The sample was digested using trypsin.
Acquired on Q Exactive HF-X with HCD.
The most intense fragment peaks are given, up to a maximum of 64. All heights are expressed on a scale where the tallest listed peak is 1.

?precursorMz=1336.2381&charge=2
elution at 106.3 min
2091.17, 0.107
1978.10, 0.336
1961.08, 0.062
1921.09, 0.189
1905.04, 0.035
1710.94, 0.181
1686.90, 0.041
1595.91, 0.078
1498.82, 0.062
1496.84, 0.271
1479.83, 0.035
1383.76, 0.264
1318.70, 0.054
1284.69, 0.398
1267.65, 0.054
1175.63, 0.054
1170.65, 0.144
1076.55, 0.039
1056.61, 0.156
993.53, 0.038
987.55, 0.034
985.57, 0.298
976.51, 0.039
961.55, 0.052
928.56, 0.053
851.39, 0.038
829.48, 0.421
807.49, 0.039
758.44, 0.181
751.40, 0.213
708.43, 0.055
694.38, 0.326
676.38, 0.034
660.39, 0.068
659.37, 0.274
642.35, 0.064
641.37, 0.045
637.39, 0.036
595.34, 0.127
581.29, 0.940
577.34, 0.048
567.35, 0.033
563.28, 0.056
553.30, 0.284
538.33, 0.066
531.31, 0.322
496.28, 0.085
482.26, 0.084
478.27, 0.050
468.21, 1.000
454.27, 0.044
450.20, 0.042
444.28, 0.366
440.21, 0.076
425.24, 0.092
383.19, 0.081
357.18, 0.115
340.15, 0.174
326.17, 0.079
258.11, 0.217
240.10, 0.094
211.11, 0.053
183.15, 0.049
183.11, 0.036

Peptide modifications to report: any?
Yes, the peptide has cyclisation to pyroglutamate on the N-terminus.

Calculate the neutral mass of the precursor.
First m/z − 1.00728, then × 2: 2670.462 Da.

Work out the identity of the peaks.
[(183.11, "a2"), (211.11, "b2"), (240.10, "internal EQ-H2O"), (258.11, "internal EQ"), (326.17, "internal PID"), (340.15, "b3"), (357.18, "internal VEQ"), (383.19, "internal GPID"), (425.24, "internal PIDV"), (440.21, "a4"), (444.28, "y4"), (450.20, "b4-H2O"), (468.21, "b4"), (531.31, "y5"), (538.33, "internal PIDVL"), (553.30, "a5"), (563.28, "b5-H2O"), (581.29, "b5"), (637.39, "internal PIDVLV"), (659.37, "y6"), (694.38, "b6"), (751.40, "b7"), (758.44, "y7"), (829.48, "y8"), (985.57, "y10"), (1056.61, "y11"), (1170.65, "y12"), (1175.63, "b11"), (1284.69, "y13"), (1383.76, "y14"), (1479.83, "y15-NH3"), (1496.84, "y15"), (1595.91, "y16"), (1686.90, "b16"), (1710.94, "y17"), (1921.09, "y19"), (1961.08, "y20-NH3"), (1978.10, "y20"), (2091.17, "y21")]

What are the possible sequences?
[Gln->pyro-Glu]-QVEQILGPIDVLVNNAGVAVQSPSLK, 0.99

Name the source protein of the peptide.
2,3-dihydro-2,3-dihydroxybenzoate dehydrogenase (mxcC, D8LFB6), residues 83 to 108.

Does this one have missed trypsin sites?
No missed cleavages.